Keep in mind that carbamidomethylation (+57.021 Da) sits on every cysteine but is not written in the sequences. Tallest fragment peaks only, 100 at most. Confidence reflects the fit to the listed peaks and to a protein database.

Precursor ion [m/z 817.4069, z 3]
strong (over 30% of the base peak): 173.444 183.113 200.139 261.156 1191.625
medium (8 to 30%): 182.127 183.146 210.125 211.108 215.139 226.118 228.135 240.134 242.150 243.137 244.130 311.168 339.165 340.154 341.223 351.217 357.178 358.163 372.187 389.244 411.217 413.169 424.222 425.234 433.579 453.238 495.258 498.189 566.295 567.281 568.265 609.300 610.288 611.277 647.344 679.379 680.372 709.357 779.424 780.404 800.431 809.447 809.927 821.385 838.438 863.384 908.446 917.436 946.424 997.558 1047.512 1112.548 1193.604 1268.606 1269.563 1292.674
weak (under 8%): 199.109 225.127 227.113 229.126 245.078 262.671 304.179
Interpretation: QVELNLLDEKGDSTEAVNAYNK
Conf.: 0.90
PTMs: none
Calculated mass: 2449.1973 Da
Precursor mass error: +0.7 ppm
Matched intensity: 32%
Bond coverage: 7 of 21
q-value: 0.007
Order taken from the database: Q1-V2, L4-T14, E15-V17, N21-K22
Identified fragments: 200.139 a2; 210.125 b2-H2O; 211.108 b2-NH3; 228.135 b2; 244.130 y2-NH3; 261.156 y2; 339.165 b3-H2O; 340.154 b3-NH3; 357.178 b3; 358.163 internal-LDE; 424.222 y3; 453.238 b4-NH3; 495.258 y4; 566.295 b5-H2O; 567.281 b5-NH3; 609.300 y5; 679.379 b6-H2O; 908.446 y8

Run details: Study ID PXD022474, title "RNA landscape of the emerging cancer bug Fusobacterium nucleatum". This one is from Fusobacterium nucleatum subsp. nucleatum ATCC 23726. Experimental condition: strain: ATCC 23726. Proteolytic enzyme: trypsin. Spectra were recorded on Orbitrap Fusion using HCD fragmentation.